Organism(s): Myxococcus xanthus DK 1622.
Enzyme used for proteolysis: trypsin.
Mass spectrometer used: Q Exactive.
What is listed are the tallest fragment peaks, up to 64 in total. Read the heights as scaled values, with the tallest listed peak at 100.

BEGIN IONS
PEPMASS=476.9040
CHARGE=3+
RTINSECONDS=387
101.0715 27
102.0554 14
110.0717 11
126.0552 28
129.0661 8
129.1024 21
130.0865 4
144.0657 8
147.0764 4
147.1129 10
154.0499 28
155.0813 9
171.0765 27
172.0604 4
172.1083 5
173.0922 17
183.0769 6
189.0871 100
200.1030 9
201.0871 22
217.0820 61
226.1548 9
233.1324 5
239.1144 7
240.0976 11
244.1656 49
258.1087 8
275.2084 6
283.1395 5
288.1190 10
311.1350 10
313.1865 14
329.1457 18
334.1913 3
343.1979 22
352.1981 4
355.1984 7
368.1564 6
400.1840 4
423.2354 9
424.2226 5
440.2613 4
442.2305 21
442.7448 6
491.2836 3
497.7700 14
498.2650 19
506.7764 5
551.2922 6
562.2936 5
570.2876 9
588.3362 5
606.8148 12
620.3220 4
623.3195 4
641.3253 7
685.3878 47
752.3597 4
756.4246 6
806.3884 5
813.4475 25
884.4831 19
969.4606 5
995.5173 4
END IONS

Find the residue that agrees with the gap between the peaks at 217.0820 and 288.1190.
The residue mass of alanine (A) is 71.0371, which matches the gap of 71.0370.

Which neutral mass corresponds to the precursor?
M = (m/z − 1.00728) × 3 = 1427.690 Da.

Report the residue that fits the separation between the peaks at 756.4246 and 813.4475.
The residue mass of glycine (G) is 57.0215, which matches the gap of 57.0229.

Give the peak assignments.
imm Q 101.0715, imm E 102.0554, int. AG 129.0661, y1-H2O 129.1024, y1-NH3 130.0865, y1 147.1129, int. QA-CO 172.1083, int. EA-CO 173.0922, int. EA-H2O 183.0769, a2 189.0871, int. QA 200.1030, int. EA 201.0871, b2 217.0820, y2-H2O 226.1548, int. EQ-H2O 240.0976, y2 244.1656, int. EQ 258.1087, b3 288.1190, int. AEQ-H2O 311.1350, int. PSK 313.1865, int. AEQ 329.1457, y6-H2O++ 334.1913, y6++ 343.1979, y3-H2O 355.1984, int. AEQA 400.1840, int. PSKE 442.2305, y9++ 442.7448, y10-H2O++ 497.7700, y10-NH3++ 498.2650, y10++ 506.7764, y11-H2O++ 562.2936, y5 588.3362, y12++ 606.8148, y6 685.3878, y7 756.4246, y8 813.4475, y9 884.4831, y10-NH3 995.5173

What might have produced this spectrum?
SEAEQAGAPSKEPK (confidence 99%)

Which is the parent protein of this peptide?
Transcriptional regulator (MXAN_5814, Q1D072), residues 2 to 15.